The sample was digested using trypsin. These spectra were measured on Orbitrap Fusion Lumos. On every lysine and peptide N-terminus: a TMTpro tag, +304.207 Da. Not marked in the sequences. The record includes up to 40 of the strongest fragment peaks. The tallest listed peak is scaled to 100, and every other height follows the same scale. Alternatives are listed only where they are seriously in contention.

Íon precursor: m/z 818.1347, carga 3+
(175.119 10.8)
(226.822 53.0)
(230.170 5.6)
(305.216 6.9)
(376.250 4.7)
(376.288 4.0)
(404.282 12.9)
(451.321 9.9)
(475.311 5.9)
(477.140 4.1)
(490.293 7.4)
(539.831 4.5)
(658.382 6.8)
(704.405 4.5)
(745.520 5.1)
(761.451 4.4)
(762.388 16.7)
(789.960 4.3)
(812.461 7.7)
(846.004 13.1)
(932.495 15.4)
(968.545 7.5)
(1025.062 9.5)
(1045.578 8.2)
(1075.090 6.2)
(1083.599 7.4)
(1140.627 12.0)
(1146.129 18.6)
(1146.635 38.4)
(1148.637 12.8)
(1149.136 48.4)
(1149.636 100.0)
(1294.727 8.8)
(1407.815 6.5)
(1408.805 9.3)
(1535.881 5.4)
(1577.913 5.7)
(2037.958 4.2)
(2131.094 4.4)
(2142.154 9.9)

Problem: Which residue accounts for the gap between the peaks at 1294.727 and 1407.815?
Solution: Measured gap 113.088 versus residue mass 113.084: a match to leucine or isoleucine (L/I).

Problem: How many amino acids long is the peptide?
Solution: It contains 17 residues.

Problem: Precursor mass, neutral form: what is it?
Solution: Taking the proton mass 1.00728 off the m/z and then multiplying by 3 gives 2451.382 Da.

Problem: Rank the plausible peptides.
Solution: VNEDLGLLSEEKASAIR, firm

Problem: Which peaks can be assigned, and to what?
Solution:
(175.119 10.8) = y1
(226.822 53.0) = ?
(230.170 5.6) = ?
(305.216 6.9) = intact tag
(376.250 4.7) = ?
(376.288 4.0) = a1
(404.282 12.9) = b1
(451.321 9.9) = ?
(475.311 5.9) = y6²⁺
(477.140 4.1) = ?
(490.293 7.4) = ?
(539.831 4.5) = y7²⁺
(658.382 6.8) = ?
(704.405 4.5) = y10²⁺
(745.520 5.1) = ?
(761.451 4.4) = ?
(762.388 16.7) = b4
(789.960 4.3) = ?
(812.461 7.7) = p-NH3³⁺
(846.004 13.1) = y13²⁺
(932.495 15.4) = b6
(968.545 7.5) = b12²⁺
(1025.062 9.5) = y16²⁺
(1045.578 8.2) = b7
(1075.090 6.2) = ?
(1083.599 7.4) = ?
(1140.627 12.0) = ?
(1146.129 18.6) = ?
(1146.635 38.4) = ?
(1148.637 12.8) = ?
(1149.136 48.4) = ?
(1149.636 100.0) = ?
(1294.727 8.8) = y9
(1407.815 6.5) = y10
(1408.805 9.3) = ?
(1535.881 5.4) = ?
(1577.913 5.7) = y12
(2037.958 4.2) = ?
(2131.094 4.4) = ?
(2142.154 9.9) = ?

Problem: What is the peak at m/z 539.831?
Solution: The peak at m/z 539.831 belongs to y7²⁺, i.e. the last 7 residues (EKASAIR), charge 2+.

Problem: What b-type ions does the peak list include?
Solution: b1, b4, b6, b7 and b12.

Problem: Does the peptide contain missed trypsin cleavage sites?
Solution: The missed-cleavage count is 1, with no cut after K12.